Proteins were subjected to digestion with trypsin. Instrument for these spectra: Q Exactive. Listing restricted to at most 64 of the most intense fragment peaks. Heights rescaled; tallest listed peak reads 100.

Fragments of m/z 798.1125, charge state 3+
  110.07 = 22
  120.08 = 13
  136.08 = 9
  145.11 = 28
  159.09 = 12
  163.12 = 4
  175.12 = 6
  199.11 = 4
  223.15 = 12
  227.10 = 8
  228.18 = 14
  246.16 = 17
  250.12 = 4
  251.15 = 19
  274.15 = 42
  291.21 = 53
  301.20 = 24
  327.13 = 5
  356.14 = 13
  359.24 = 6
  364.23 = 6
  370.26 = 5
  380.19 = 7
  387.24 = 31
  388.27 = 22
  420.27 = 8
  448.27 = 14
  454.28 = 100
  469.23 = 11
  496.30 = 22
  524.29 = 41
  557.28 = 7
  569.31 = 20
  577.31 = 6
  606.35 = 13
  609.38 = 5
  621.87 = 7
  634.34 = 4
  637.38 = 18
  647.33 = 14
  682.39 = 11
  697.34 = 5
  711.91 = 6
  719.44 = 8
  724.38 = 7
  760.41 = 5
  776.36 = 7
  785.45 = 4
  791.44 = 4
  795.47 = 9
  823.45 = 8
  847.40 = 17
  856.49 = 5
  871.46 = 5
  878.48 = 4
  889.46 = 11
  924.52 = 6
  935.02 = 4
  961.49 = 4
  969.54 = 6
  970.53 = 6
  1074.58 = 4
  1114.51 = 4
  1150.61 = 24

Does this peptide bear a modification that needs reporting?
Yes; an iTRAQ 4-plex tag on the N-terminus, an iTRAQ 4-plex tag on K7 and an iTRAQ 4-plex tag on K15.

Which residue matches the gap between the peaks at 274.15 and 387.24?
That is a gap of 113.09, so it matches leucine or isoleucine (L/I) (residue mass 113.08).

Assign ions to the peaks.
291.21 y1 +K(itraq4), 454.28 y2 +Y, 569.31 y3 +D, 682.39 y4 +I, 795.47 y5 +L, 924.52 y6 +E, 1150.61 y8 +PE, 711.91 y9(2+) +K(itraq4), 785.45 y10(2+) +F, 878.48 y11(2+) +W, 935.02 y12(2+) +L, 274.15 b1 +(itraq4)-E, 387.24 b2 +I, 524.29 b3 +H, 637.38 b4 +L, 823.45 b5 +W, 970.53 b6 +F, 621.87 b7(2+) +K(itraq4), 246.16 a1, 359.24 a2, 496.30 a3, 609.38 a4, 199.11 internal PE-CO, 223.15 internal IH-CO, 227.10 internal PE, 251.15 internal IH, 356.14 internal PEE, 364.23 internal IHL, 370.26 internal K(itraq4)P, 420.27 internal FK(itraq4), 469.23 internal PEEL, 606.35 internal WFK(itraq4), 697.34 internal PEELID, 719.44 internal LWFK(itraq4), 110.07 imm. H, 120.08 imm. F, 136.08 imm. Y, 159.09 imm. W, 145.11 tag ion

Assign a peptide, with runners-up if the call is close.
  (itraq4)-EIHLWFK(itraq4)PEELIDYK(itraq4) - firm

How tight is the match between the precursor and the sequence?
We calculate m/z 798.1141, so the error is -2.0 ppm.

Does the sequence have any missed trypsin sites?
No.

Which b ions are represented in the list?
b1, b2, b3, b4, b5, b6 and b7.

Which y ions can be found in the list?
y1, y2, y3, y4, y5, y6, y8, y9, y10, y11 and y12.